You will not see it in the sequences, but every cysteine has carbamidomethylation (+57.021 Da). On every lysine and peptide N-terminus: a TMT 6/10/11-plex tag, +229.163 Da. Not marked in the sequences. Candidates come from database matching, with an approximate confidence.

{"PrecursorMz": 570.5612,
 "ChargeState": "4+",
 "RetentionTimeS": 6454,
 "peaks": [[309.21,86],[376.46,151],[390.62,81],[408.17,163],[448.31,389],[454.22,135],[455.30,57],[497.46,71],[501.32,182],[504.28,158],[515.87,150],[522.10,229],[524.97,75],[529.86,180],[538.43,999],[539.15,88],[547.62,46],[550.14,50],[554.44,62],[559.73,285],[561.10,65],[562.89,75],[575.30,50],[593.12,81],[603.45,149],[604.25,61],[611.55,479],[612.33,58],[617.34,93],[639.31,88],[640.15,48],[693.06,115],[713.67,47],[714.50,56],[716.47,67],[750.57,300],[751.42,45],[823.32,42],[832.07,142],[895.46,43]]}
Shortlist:
* SHYYDYPSIAHLVQK (confident)
Modifications: only the fixed ones
Error: +0.2 ppm
Explained intensity: 60%
Cleavages seen: 10 of 14
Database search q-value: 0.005
From protein: Integrin beta-1 (ITGB1, P05556)
Residues: 311-325
Taxon: Homo sapiens
Order taken from the database: S1-H2, S8-H11
Fragment assignments: 309.21 -> b3^2, 376.46 -> y1, 390.62 -> b4^2, 408.17 -> y9^3, 448.31 -> b5^2, 454.22 -> b2, 455.30 -> b2+i, 504.28 -> y2, 522.10 -> b11^3, 529.86 -> b6^2, 559.73 -> b12^3, 562.89 -> y8^2, 603.45 -> y3, 604.25 -> y3+i, 611.55 -> y9^2, 617.34 -> b3, 693.06 -> y10^2, 716.47 -> y4, 750.57 -> y11^2, 832.07 -> y12^2, 895.46 -> b5

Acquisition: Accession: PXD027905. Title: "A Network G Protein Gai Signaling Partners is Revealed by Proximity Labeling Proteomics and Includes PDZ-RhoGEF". In terms of species, the sample is from Homo sapiens. Cleaved with trypsin. Spectra from Orbitrap Fusion, fragmentation method CID. MS2 resolution: low (0.5 m/z tolerance).